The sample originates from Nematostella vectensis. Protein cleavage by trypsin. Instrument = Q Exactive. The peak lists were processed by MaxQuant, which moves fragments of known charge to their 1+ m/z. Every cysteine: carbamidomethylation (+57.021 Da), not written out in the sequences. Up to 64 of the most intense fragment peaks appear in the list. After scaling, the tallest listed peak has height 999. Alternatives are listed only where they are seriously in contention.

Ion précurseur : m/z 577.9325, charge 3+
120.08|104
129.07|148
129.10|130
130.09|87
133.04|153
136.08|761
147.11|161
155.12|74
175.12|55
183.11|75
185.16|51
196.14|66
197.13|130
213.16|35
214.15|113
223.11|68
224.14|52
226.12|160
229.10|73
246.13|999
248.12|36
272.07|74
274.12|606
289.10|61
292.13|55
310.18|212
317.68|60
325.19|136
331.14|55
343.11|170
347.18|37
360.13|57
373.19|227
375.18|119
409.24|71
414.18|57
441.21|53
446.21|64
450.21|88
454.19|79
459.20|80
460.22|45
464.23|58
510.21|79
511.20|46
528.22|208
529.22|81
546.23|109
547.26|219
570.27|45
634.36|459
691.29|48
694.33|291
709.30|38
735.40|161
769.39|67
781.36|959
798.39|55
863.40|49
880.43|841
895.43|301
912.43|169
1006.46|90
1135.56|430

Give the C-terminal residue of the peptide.
K = lysine.

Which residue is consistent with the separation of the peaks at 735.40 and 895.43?
The difference is 160.03, which corresponds to cysteine (C) with carbamidomethylation, residue mass 160.03.

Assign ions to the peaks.
147.11  y_1 +K
310.18  y_2 +Y
409.24  y_3 +V
634.36  y_5 +PQ
317.68  y_5²⁺
735.40  y_6 +T
895.43  y_7 +C
289.10  b_2 +QC
360.13  b_3 +A
459.20  b_4 +V
546.23  b_5 +S
709.30  b_6 +Y
129.10  y_1-H2O
130.09  y_1-NH3
1006.46  y_8-NH3
272.07  b_2-NH3
343.11  b_3-NH3
528.22  b_5-H2O
691.29  b_6-H2O
325.19  int. PQV
331.14  int. CAV
133.04  C(cam) immonium
136.08  Y immonium

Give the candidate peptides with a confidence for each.
QCAVSYQCTPQVYK [high, 99%]

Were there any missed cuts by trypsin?
There are none.

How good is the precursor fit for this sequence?
Calculated m/z 577.9325 implies an error of 0.0 ppm.